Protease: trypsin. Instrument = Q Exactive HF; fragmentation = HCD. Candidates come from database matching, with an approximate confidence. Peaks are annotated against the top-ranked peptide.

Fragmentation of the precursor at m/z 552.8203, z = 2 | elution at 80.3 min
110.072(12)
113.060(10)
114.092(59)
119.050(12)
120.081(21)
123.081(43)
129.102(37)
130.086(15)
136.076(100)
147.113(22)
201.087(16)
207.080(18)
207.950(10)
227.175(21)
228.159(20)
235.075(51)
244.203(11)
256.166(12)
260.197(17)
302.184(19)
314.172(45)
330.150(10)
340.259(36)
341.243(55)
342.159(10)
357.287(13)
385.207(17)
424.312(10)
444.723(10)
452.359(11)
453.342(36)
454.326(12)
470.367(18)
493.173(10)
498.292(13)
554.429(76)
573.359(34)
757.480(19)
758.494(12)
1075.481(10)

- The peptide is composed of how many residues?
  The peptide is 10 residues long.

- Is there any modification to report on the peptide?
  Yes. Modification entry: oxidation on M1.

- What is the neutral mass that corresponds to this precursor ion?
  Neutral mass = 2 × (m/z − 1.00728) = 1103.626 Da.

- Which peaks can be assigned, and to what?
  y1-H2O 129.102 | y1-NH3 130.086 | y1 147.113 | a2 207.080 | b2 235.075 | y2 260.197 | b3-H2O 330.150 | y5 573.359 | y7 757.480

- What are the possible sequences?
    M(ox)SLAIAEILK | 99%

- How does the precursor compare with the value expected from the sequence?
  Since the calculated m/z is 552.8203, the error works out to 0.0 ppm.

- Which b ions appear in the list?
  b2.

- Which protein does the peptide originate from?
  Small ribosomal subunit protein uS8c (rps8, A0T0J2), residues 31 to 40.

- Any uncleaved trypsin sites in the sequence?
  None were missed.